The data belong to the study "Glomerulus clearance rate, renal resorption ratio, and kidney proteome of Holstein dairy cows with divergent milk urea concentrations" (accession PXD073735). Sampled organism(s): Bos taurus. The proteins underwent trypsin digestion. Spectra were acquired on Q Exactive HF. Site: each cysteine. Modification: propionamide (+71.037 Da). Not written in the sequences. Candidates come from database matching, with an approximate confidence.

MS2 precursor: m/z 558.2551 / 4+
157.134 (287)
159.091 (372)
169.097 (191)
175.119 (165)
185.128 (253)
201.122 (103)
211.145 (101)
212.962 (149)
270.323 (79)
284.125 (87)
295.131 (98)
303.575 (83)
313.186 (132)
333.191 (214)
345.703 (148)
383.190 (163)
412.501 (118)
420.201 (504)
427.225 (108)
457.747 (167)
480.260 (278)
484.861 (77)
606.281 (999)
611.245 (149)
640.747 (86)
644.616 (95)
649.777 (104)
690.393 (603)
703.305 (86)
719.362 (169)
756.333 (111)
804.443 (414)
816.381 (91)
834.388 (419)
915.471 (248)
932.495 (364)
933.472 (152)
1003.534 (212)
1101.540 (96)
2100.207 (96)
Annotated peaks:
m/z 175.119: y1 +R
m/z 420.201: y3 +NM
m/z 606.281: y4 +W
m/z 719.362: y5 +I
m/z 834.388: y6 +D
m/z 933.472: y7 +V
m/z 1101.540: y9 +PA
m/z 756.333: b14++
m/z 295.131: y4-NH3++
m/z 816.381: y6-H2O
m/z 284.125: int DPA
m/z 383.190: int DPAV
m/z 159.091: Imm-W
Rank 1: NPDSHGYDKDPAVDIWNMR (very likely)
Chemical formula: C96H140N28O32S
Monoisotopic mass: 2228.9909 Da
Error: +0.2 ppm
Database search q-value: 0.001
Protein match: NADH dehydrogenase [ubiquinone] 1 beta subcomplex subunit 11, mitochondrial (NDUFB11, Q8HXG5)
Position in protein: 70-88
Organism: Bos taurus